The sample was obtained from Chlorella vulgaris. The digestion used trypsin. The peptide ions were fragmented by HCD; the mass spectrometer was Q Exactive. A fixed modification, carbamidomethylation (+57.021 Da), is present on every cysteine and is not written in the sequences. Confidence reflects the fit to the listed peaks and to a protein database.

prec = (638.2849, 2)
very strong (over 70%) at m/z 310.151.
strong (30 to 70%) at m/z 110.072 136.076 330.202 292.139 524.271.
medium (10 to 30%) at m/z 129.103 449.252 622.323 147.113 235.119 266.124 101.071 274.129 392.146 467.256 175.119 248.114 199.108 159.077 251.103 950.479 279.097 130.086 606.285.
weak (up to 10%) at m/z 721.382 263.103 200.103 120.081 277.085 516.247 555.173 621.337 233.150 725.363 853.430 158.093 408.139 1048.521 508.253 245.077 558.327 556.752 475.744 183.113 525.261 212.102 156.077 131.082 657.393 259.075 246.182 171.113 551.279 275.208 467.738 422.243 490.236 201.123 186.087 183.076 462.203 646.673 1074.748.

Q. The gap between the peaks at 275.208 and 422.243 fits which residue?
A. Difference 147.035, in line with methionine (M) with oxidation (residue mass 147.035).

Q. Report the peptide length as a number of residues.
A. 10 residues.

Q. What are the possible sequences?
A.
1. YDEM[Oxidation]VAEM[Oxidation]KK (0.99)

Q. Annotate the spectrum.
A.
- y1-H2O, 129.103
- y1-NH3, 130.086
- immonium Y, 136.076
- y1, 147.113
- a2, 251.103
- y2, 275.208
- b2, 279.097
- b3, 408.139
- y3, 422.243
- y8-H2O²⁺, 490.236
- b4, 555.173
- y9²⁺, 556.752
- y5-CH4SO, 558.327
- prec-CH4SO²⁺, 606.285
- y5, 622.323
- y6-CH4SO, 657.393

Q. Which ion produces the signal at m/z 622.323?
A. The peak at m/z 622.323 is the ion y5, which here means the last 5 residues (AEMKK), charge 1+.

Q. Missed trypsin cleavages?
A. 1, on the C-terminal side of K9.

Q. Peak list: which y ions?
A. y1, y2, y3, y5 and y9.

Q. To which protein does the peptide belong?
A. 14-3-3 domain-containing protein (D9Q98_001831, A0A9D4TVA7), residues 22 to 31.